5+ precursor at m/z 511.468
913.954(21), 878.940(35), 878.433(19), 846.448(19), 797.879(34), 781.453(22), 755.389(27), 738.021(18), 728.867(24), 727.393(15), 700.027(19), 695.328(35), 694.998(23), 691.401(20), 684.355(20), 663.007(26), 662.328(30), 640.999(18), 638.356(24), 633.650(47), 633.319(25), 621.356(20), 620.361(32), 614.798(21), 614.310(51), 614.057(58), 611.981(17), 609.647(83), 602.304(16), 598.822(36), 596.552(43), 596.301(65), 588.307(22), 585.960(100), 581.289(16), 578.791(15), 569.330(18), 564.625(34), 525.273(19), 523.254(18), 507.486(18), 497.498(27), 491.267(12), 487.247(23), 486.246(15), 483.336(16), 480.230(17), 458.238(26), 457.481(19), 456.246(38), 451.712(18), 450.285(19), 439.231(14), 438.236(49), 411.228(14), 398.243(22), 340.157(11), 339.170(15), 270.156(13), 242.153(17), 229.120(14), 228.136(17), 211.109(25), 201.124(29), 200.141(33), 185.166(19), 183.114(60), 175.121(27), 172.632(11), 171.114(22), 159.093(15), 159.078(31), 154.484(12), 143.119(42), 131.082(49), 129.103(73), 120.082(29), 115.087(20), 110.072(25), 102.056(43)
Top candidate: QVEVLSAAGLEHQHEGLASM[+15.9949]FKR
Estimated confidence: 0.99
Cleavages seen: 12 of 22; Protein: Dinitrogenase iron-molybdenum cofactor (DEACI_1028, A0A8S0Y279); Position in protein: 37-59; Neutral mass: 2552.304 Da
Fragment assignments: 585.960 (y15^3); 609.647 (y16^3); 596.301 (y10^2); 438.236 (b4-18); 633.650 (y17^3 iso1); 102.056 (Imm-E); 456.246 (b4); 878.940 (y15^2 iso1); 200.141 (a2); 662.328 (y18^3); 120.082 (Imm-F); 175.121 (y1); 755.389 (y6); 633.319 (y17^3); 110.072 (Imm-H); 211.109 (b2-17); 638.356 (b6-18); 728.867 (y12^2); 913.954 (y16^2); 684.355 (y5); 878.433 (y15^2); 450.285 (y3); 700.027 (y19^3); 569.330 (b5); 228.136 (b2); 242.153 (internal AGL); 339.170 (b3-18); 727.393 (b7); 486.246 (y12^3); 340.157 (b3-17)

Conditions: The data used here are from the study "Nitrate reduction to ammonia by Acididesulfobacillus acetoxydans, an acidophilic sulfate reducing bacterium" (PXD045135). The origin of the sample is Acididesulfobacillus acetoxydans. Enzymatic digestion was performed using trypsin. Recorded with HCD fragmentation (instrument: Orbitrap Exploris 480).